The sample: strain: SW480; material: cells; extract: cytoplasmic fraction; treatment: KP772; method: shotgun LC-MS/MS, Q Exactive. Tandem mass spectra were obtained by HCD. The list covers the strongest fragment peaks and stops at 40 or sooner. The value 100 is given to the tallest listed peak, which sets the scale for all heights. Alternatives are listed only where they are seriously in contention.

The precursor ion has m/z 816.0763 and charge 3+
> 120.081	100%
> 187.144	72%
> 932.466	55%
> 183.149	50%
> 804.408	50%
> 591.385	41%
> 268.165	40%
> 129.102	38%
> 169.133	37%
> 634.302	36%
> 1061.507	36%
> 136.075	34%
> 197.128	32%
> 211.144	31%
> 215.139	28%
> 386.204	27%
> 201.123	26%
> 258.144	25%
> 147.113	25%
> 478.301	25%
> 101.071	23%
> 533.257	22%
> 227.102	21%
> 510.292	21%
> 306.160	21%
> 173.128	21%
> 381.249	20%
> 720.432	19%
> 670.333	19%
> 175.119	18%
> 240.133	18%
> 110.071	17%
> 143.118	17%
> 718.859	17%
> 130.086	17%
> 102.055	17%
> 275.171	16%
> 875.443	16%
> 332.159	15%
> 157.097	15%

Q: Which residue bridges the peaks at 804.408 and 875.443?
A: Gap of 71.035 observed, consistent with residue mass 71.037 for alanine (A).

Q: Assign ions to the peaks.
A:
101.071 Q immonium
102.055 E immonium
120.081 F immonium
129.102 y1-18
130.086 y1-17
147.113 y1
169.133 int PV-28
173.128 int TV-28
183.149 a2
187.144 int LT-28
197.128 int PV
201.123 int TV
211.144 b2
215.139 int LT
258.144 y2-17
268.165 int PVA
275.171 y2
381.249 int LPVA
386.204 y3-18
478.301 b5
510.292 int PVALE
533.257 y4
591.385 b6
634.302 y5
720.432 b7
804.408 y7
875.443 y8
932.466 y9
1061.507 y10

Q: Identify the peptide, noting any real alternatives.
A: PLPVALEGC[Carbamidomethyl]TFTVEGAGLTEEQK (0.99)